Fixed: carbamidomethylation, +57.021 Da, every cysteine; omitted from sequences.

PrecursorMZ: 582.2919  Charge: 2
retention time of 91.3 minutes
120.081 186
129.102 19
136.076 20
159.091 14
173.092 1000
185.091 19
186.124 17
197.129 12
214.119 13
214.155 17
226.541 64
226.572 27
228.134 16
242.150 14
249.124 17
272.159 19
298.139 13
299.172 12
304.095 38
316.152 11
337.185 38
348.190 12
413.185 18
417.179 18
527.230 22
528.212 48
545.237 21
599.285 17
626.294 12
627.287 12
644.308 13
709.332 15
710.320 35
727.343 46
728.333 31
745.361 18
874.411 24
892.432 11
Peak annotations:
173.092	y2
272.159	y3
242.150	b2
299.172	b3
545.237	b5
644.308	b6
745.361	b7
892.432	b8
413.185	b4-NH3
527.230	b5-H2O
528.212	b5-NH3
626.294	b6-H2O
627.287	b6-NH3
727.343	b7-H2O
728.333	b7-NH3
874.411	b8-H2O
214.155	a2
197.129	int(VP)
249.124	int(TF)
298.139	int(DVT-H2O)
304.095	int(GMD)
316.152	int(DVT)
348.190	int(VTF)
417.179	int(LGMD)
120.081	Imm-F
Candidates, best first:
#1 QLGMDVTFVPG (secure)
Calculated mass: 1162.5692 Da; Explained intensity: 84%; Cleavages seen: 7 of 10; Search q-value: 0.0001; Observed mass: 1162.569 Da; Termini: one end was not made by the enzyme; Stretches of unproven order: Q1-L2, M4-D5, P10-G11

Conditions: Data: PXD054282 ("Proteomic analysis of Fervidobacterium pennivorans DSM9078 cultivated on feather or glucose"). This sample is of Fervidobacterium pennivorans DSM 9078 origin. Sample conditions: strain: DSM 9078; genome: CP003260. The protease here was trypsin. Instrument: Orbitrap Exploris 480.